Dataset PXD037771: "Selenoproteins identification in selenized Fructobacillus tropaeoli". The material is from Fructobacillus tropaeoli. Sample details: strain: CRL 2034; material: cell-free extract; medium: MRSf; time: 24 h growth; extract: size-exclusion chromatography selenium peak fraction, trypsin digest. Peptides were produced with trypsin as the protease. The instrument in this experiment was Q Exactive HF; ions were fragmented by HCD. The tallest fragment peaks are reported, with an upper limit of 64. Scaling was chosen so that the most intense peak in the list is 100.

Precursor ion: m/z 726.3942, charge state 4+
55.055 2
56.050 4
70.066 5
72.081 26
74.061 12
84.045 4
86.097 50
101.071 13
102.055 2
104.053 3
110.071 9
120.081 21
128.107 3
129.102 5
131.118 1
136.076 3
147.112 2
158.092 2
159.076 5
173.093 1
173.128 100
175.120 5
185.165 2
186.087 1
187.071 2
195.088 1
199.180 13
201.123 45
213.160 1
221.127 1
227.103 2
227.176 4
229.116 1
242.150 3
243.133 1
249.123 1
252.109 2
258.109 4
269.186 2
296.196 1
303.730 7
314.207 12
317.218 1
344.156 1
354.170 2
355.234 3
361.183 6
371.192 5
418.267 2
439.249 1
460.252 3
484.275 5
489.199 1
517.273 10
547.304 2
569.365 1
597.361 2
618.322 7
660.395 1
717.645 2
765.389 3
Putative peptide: TVLIQELIHNIAQGHNGISVFTGVGER, highly likely, 90%
Modifications: none
Formula: C128H208N38O39
Monoisotopic mass: 2901.5461 Da
Explained intensity: 88%
Backbone bonds with an ion: 8 of 26
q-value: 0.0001
Protein: ATP synthase subunit beta (atpD, A0A3F3H0Q5)
Location: 160-186
Organism: Fructobacillus tropaeoli
Precursor neutral mass: 2901.548 Da
Peak assignments: a2 (173.128); L/I immonium (86.097); b2 (201.123); V immonium (72.081); F immonium (120.081); Q immonium (101.071); LI-CO internal (199.180); a1 (74.061); b3 (314.207); y5 (517.273); H immonium (110.071); y6 (618.322); y3 (361.183); y1 (175.120); IQE internal (371.192); LIQE internal (484.275); TG internal (159.076); LI internal (227.176); E-H2O immonium (84.045); QE internal (258.109); IQ internal (242.150); y4 (460.252); LIQ internal (355.234); y7 (765.389); GE internal (187.071); y1-NH3 (158.092); E immonium (102.055); HN internal (252.109); VL-CO internal (185.165); EL internal (243.133); VL internal (213.160); QG internal (186.087); FT-CO internal (221.127); FT internal (249.123); b3-H2O (296.196); GH internal (195.088); y3-NH3 (344.156)